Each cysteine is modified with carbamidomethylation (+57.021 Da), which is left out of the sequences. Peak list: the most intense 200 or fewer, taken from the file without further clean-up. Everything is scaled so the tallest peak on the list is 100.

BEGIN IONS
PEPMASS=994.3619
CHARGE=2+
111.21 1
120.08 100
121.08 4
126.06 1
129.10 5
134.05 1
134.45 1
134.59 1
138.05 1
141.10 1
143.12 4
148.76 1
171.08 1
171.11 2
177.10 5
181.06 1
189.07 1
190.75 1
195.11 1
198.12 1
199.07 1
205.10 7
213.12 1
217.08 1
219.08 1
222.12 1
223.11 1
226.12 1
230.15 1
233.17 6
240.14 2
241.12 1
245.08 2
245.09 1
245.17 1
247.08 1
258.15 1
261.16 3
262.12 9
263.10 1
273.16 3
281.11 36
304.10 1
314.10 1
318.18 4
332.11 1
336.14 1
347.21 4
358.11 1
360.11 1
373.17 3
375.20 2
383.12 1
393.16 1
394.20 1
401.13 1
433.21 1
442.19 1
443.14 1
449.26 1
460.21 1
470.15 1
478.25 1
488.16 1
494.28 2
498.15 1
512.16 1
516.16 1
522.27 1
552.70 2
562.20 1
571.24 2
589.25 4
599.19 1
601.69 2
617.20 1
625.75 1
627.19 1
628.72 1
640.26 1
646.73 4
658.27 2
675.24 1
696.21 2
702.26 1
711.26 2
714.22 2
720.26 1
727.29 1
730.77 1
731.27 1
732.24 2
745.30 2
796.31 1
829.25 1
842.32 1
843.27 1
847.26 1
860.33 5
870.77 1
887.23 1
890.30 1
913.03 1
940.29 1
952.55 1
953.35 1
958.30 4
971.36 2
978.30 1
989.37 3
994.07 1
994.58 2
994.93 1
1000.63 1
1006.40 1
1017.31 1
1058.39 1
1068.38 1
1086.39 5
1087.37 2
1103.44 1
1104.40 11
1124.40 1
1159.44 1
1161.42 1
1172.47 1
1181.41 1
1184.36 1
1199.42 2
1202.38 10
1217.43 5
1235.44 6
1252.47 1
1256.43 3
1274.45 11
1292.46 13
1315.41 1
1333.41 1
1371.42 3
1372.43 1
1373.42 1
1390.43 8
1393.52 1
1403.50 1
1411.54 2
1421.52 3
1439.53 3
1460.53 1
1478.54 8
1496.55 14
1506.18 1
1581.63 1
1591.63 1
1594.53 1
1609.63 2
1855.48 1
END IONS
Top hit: KEDSES(ph)SDEDMGFGLFD
Estimated confidence: possible
Could also be: KEDSESS(ph)DEDMGFGLFD - unlikely
Measured neutral mass: 1986.709 Da
Ion assignments for the leading candidate: [(120.08, "immonium F"), (121.08, "immonium F 13C"), (134.05, "y1"), (143.12, "int GL-CO"), (171.11, "int GL"), (177.10, "int GF-CO"), (189.07, "int MG"), (199.07, "int SE-H2O"), (205.10, "int GF"), (217.08, "int SE"), (219.08, "int DM-CO"), (230.15, "a2"), (233.17, "int LF-CO"), (240.14, "b2-H2O"), (241.12, "b2-NH3"), (245.08, "int ED"), (247.08, "int DM"), (258.15, "b2"), (261.16, "int LF"), (262.12, "int GFG"), (263.10, "y2-H2O"), (281.11, "y2"), (304.10, "int DMG"), (314.10, "int EDS-H2O"), (318.18, "int FGL"), (332.11, "int EDS"), (336.14, "int MGF"), (360.11, "int DED"), (373.17, "b3"), (375.20, "int GFGL"), (393.16, "int MGFG"), (394.20, "y3"), (433.21, "y4-H2O"), (442.19, "b4-H2O"), (460.21, "b4"), (552.70, "b10-H3PO4^2+"), (571.24, "b5-H2O"), (589.25, "b5"), (601.69, "b10^2+"), (646.73, "b12-H3PO4^2+"), (658.27, "b6-H3PO4"), (720.26, "b13-H3PO4^2+"), (745.30, "b7-H3PO4"), (843.27, "b7"), (860.33, "b8-H3PO4"), (940.29, "b8-H2O"), (958.30, "b8"), (989.37, "b9-H3PO4"), (1104.40, "b10-H3PO4"), (1184.36, "b10-H2O"), (1202.38, "b10"), (1235.44, "b11-H3PO4"), (1292.46, "b12-H3PO4"), (1315.41, "b11-H2O"), (1333.41, "b11"), (1390.43, "b12"), (1439.53, "b13-H3PO4"), (1496.55, "b14-H3PO4"), (1594.53, "b14"), (1609.63, "b15-H3PO4")]

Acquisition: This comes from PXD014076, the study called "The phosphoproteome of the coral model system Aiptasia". Species of origin: Exaiptasia diaphana. Conditions of this sample: material: whole anemones; extract: TiO2 phosphopeptide enrichment after high pH fractionation. Peptides were produced with trypsin as the protease. Where isotope peaks gave a fragment's charge, it was converted to its singly charged m/z.